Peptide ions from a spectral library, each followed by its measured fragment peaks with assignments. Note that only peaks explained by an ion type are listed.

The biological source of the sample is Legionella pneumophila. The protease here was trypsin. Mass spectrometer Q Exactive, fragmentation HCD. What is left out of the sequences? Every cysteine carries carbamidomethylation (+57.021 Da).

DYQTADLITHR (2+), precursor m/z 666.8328
101.07 43 imm. Q
110.07 1 imm. H
136.08 13 imm. Y
175.12 23 y(1)
202.12 3 int. QT-CO
212.10 9 int. QT-H2O
230.11 9 int. QT
251.10 100 a(2)
261.09 3 b(2)-H2O
279.10 25 b(2)
288.12 2 int. TAD
292.13 6 int. YQ
312.18 12 y(2)
389.15 4 b(3)-H2O
396.20 3 y(3)-NH3
407.16 16 b(3)
413.23 39 y(3)
416.18 2 int. QTAD
463.76 1 y(8)^2
490.19 11 b(4)-H2O
508.20 9 b(4)
518.78 13 y(9)-H2O^2
519.27 9 y(9)-NH3^2
526.31 23 y(4)
527.79 6 y(9)^2
561.23 5 b(5)-H2O
609.32 1 y(10)^2
639.39 38 y(5)
657.83 3 precursor-H2O^2
676.26 3 b(6)-H2O
694.27 5 b(6)
754.42 52 y(6)
807.35 3 b(7)
825.46 55 y(7)
908.49 5 y(8)-H2O
909.48 3 y(8)-NH3
926.51 92 y(8)
1036.55 5 y(9)-H2O
1037.54 14 y(9)-NH3
1054.56 22 y(9)
Posterior probability: 99%

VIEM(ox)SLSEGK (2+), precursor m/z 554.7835
102.06 3 imm. E
129.10 11 y(1)-H2O
130.09 4 y(1)-NH3
147.11 6 y(1)
173.13 5 int. SL-CO
185.16 100 a(2)
201.12 3 int. SL
204.13 15 y(2)
213.16 27 b(2)
215.14 4 int. IE-CO
235.07 2 int. M(ox)S
243.13 6 int. IE
259.07 5 int. EM(ox)-H2O
277.09 4 int. EM(ox)
315.17 5 y(3)-H2O
333.18 7 y(3)
342.20 4 b(3)
420.21 27 y(4)
505.25 3 y(9)^2
533.29 7 y(5)
602.31 3 y(6)-H2O
620.33 21 y(6)
703.36 7 y(7)-CH4SO
767.36 14 y(7)
832.41 36 y(8)-CH4SO
878.39 10 y(8)-H2O
896.40 47 y(8)
945.49 4 y(9)-CH4SO
1009.49 6 y(9)
Posterior probability: 99%